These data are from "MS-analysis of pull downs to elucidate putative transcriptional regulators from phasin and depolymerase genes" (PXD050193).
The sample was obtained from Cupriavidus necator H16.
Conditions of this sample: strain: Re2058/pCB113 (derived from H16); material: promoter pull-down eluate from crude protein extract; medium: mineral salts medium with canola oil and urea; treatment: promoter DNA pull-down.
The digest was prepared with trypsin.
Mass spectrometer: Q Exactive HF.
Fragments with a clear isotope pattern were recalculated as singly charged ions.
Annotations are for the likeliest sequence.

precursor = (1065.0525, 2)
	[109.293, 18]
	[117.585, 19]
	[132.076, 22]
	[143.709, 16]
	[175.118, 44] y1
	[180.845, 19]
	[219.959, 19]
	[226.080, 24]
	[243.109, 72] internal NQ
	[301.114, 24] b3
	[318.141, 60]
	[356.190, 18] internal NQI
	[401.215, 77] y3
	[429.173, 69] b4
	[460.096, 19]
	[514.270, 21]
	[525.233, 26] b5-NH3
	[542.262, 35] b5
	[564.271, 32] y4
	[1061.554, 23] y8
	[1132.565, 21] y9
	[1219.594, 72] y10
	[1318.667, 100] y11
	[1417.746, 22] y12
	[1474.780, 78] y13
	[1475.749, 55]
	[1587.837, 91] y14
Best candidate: ADNQILGVVSALQQQYPER [99%]
Modified residues: none
Precursor mass error: -0.4 ppm
Explained intensity: 73%
Taxon: Cupriavidus necator
Order not fixed by the main ion series: A1-N3, L12-Q15, P17-E18